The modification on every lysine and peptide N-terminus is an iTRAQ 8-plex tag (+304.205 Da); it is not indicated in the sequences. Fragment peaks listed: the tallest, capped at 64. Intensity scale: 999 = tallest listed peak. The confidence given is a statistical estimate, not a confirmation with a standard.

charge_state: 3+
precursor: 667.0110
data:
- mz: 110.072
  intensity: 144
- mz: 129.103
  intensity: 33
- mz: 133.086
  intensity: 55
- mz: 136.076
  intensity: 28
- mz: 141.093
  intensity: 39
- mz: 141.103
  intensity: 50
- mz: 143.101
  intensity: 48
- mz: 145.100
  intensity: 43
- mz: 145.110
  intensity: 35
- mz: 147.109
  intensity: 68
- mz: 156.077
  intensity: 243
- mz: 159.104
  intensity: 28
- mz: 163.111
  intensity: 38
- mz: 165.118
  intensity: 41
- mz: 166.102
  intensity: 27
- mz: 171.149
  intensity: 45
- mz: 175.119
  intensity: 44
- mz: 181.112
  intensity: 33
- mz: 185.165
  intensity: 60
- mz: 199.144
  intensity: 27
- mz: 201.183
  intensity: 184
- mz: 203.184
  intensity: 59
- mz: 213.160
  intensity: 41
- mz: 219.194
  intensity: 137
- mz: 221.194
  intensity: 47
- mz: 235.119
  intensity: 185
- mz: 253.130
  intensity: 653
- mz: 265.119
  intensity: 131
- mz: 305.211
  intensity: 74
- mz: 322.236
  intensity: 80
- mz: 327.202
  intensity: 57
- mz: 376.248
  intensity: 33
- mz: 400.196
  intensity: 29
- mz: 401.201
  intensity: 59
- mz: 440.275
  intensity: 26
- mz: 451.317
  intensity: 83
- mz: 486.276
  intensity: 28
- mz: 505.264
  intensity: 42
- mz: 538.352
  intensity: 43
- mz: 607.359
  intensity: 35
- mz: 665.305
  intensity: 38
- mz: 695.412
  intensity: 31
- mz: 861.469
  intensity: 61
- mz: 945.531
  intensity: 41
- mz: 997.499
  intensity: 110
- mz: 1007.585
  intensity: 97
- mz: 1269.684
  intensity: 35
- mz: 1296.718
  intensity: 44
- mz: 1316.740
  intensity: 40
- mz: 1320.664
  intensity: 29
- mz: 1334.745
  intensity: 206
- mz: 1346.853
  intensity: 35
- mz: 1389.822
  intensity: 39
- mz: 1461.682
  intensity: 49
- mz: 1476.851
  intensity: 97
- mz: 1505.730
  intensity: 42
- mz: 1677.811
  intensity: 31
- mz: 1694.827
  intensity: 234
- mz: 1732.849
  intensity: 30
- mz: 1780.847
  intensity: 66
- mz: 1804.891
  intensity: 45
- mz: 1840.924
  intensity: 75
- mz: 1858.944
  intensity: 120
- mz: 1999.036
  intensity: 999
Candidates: {"SYNRGDSTFESK": "outside chance"}
Annotation:
136.076 imm Y
305.211 whole tag
451.317 y1
538.352 y2
997.499 b6
1461.682 b10
1999.036 p

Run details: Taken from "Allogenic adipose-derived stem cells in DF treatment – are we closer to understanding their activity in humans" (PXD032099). The sample originates from Homo sapiens. Sample details: material: wound scraping; clinical group: neuropathic diabetic foot ulcer. Cleaved with trypsin. Instrument = Q Exactive. Where isotope peaks gave a fragment's charge, it was converted to its singly charged m/z.